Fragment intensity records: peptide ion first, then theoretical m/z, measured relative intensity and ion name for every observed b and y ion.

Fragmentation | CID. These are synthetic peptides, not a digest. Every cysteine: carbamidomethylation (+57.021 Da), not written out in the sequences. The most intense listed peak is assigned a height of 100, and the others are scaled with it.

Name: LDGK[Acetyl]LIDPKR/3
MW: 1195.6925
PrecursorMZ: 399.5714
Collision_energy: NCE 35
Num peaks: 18
175.119 4 y1
200.637 52 y3(2+)
228.626 2 b4(2+)
229.118 14 b2
258.150 5 y4(2+)
285.168 1 b5(2+)
286.140 1 b3
303.214 6 y2
314.692 3 y5(2+)
371.235 7 y6(2+)
456.245 5 b4
484.798 100 y8(2+)
515.294 3 y4
542.311 47 y9(2+)
569.329 4 b5
628.378 3 y5
741.462 2 y6
797.440 8 b7

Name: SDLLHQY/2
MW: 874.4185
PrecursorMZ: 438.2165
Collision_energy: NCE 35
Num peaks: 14
182.081 19 y1
203.066 40 b2
310.140 8 y2
316.150 42 b3
337.187 25 y5(2+)
347.680 4 b6(2+)
394.701 3 y6(2+)
429.234 100 b4
447.199 57 y3
560.283 85 y4
566.293 9 b5
673.367 99 y5
694.352 18 b6
788.394 3 y6

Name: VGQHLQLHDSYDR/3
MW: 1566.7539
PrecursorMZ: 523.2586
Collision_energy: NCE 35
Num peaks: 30
157.097 2 b2
175.119 18 y1
270.624 5 y4(2+)
285.156 2 b3
290.146 1 y2
328.138 2 y5(2+)
332.182 2 b6(2+)
388.724 4 b7(2+)
396.667 22 y6(2+)
422.215 12 b4
453.209 13 y3
457.254 25 b8(2+)
514.767 61 b9(2+)
517.239 19 y8(2+)
535.299 6 b5
540.241 21 y4
558.283 7 b10(2+)
573.781 36 y9(2+)
639.815 3 b11(2+)
642.310 46 y10(2+)
655.268 46 y5
663.357 9 b6
697.328 100 b12(2+)
706.339 6 y11(2+)
734.850 32 y12(2+)
776.441 23 b7
792.327 10 y6
905.411 4 y7
913.500 2 b8
1033.470 3 y8

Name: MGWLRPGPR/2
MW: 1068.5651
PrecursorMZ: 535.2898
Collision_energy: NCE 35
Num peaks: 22
175.119 7 y1
189.069 2 b2
213.627 2 y4(2+)
272.172 7 y2
291.677 2 y5(2+)
329.193 3 y3
348.219 4 y6(2+)
371.197 3 b6(2+)
375.149 26 b3
399.708 2 b7(2+)
426.246 100 y4
441.259 7 y7(2+)
448.234 4 b8(2+)
469.770 19 y8(2+)
488.233 12 b4
582.347 4 y5
644.334 58 b5
695.431 5 y6
741.386 2 b6
798.408 6 b7
895.461 11 b8
938.532 3 y8

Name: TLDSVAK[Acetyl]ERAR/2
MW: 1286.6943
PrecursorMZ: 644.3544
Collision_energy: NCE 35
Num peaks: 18
215.139 1 b2
246.156 4 y2
330.166 2 b3
386.725 2 y6(2+)
402.257 9 y3
417.198 1 b4
436.259 2 y7(2+)
479.775 100 y8(2+)
516.266 1 b5
531.300 2 y4
537.289 7 y9(2+)
587.304 2 b6
593.831 1 y10(2+)
701.405 1 y5
772.442 3 y6
886.452 1 b8
1042.553 3 b9
1113.590 5 b10

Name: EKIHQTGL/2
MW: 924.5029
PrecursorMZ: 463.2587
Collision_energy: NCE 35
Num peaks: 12
189.123 43 y2
290.171 43 y3
371.229 86 b3
397.711 71 b7(2+)
398.737 71 y7(2+)
418.230 86 y4
508.288 100 b4
555.289 100 y5
636.346 43 b5
668.373 100 y6
737.394 14 b6
794.416 29 b7

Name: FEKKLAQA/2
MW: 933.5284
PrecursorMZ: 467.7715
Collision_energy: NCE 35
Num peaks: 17
218.114 8 y2
265.668 1 y5(2+)
267.158 1 b4(2+)
277.118 36 b2
289.151 3 y3
329.716 15 y6(2+)
359.218 8 b6(2+)
394.237 19 y7(2+)
402.235 8 y4
405.213 7 b3
423.248 100 b7(2+)
530.330 19 y5
646.392 10 b5
658.425 62 y6
717.429 18 b6
787.467 4 y7
845.488 7 b7

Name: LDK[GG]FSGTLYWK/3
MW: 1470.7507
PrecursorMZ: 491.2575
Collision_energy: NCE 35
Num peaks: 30
147.113 10 y1
167.100 1 y2(2+)
229.118 52 b2
236.132 1 b3(2+)
248.631 8 y3(2+)
305.173 46 y4(2+)
309.666 38 b4(2+)
333.192 35 y2
353.182 50 b5(2+)
355.697 35 y5(2+)
381.693 19 b6(2+)
384.208 34 y6(2+)
427.724 37 y7(2+)
432.217 57 b7(2+)
471.256 57 b3
496.255 87 y3
501.258 9 y8(2+)
570.290 14 b9(2+)
609.340 100 y4
618.325 60 b4
622.327 66 y9(2+)
663.330 23 b10(2+)
679.841 61 y10(2+)
705.357 45 b5
710.387 25 y5
762.378 20 b6
767.409 40 y6
854.441 16 y7
863.426 22 b7
976.510 3 b8

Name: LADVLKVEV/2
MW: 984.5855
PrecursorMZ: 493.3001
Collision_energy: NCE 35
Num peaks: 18
185.128 34 b2
247.129 8 y2
300.155 31 b3
346.197 5 y3
370.239 1 b7(2+)
399.224 44 b4
401.239 5 y7(2+)
434.761 92 b8(2+)
436.758 6 y8(2+)
474.292 45 y4
512.308 32 b5
587.376 83 y5
640.403 7 b6
686.445 21 y6
739.471 30 b7
801.472 100 y7
868.514 79 b8
872.509 11 y8

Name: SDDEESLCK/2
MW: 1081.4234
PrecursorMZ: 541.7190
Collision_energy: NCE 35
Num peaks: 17
203.066 26 b2
307.143 31 y2
318.093 20 b3
383.176 2 y6(2+)
420.228 14 y3
440.689 13 y7(2+)
447.136 20 b4
498.203 6 y8(2+)
507.260 67 y4
576.178 21 b5
636.302 57 y5
663.210 6 b6
765.345 31 y6
776.294 10 b7
880.372 100 y7
936.325 19 b8
995.399 2 y8